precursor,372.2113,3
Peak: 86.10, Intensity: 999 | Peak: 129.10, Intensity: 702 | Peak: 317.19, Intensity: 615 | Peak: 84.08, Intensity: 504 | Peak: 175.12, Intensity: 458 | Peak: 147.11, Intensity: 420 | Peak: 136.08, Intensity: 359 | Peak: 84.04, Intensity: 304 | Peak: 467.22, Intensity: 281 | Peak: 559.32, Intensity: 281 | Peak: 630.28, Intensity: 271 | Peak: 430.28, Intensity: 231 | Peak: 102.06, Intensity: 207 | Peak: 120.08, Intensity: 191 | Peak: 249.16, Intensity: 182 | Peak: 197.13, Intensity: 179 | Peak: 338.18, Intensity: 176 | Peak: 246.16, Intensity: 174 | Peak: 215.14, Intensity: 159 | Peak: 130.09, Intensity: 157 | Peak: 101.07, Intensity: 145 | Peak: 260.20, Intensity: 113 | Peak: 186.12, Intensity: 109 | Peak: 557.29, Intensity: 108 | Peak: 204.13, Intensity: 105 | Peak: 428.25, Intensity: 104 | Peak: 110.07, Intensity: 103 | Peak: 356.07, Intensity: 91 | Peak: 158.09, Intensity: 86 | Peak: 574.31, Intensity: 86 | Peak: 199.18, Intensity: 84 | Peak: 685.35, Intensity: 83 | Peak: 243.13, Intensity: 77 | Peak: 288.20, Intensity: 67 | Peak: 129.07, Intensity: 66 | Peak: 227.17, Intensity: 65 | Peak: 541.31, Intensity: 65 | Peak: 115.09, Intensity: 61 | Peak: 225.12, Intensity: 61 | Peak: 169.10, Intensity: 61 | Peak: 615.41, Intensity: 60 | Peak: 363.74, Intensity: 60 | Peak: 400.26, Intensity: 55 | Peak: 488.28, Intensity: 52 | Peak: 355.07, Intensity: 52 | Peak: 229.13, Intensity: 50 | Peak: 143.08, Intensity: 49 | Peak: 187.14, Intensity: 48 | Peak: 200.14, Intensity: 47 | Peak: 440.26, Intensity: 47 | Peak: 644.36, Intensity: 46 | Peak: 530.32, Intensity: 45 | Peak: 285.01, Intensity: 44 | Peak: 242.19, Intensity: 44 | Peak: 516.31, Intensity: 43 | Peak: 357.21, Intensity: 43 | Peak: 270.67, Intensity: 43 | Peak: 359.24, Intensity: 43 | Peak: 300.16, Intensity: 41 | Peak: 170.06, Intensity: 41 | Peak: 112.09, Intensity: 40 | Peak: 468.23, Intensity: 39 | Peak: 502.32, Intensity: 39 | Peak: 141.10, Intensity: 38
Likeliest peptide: KLDAEQIAAR, probability 0.99
Formula: C47H83N15O16; Cleavages seen: 8 of 9; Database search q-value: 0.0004; Neutral mass: 1113.612 Da; Order not fixed by the main ion series: K1-L2
Ions assigned: y1 at 175.12; y2 at 246.16; y3 at 317.19; y4 at 430.28; b2 at 242.19; b3 at 357.21; b4 at 428.25; b5 at 557.29; b6 at 685.35; y1-17 at 158.09; y2-17 at 229.13; y3-17 at 300.16; y5-17 at 541.31; a4 at 400.26; Imm-E-18 at 84.04; Imm-K-17 at 84.08; Imm-L/I at 86.10; Imm-Q at 101.07; Imm-E at 102.06; Imm-R-17 at 112.09

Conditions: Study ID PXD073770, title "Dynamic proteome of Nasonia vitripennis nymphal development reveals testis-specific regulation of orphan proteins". The sample was sourced from Nasonia vitripennis. enzyme=trypsin. Instrument: Q Exactive HF.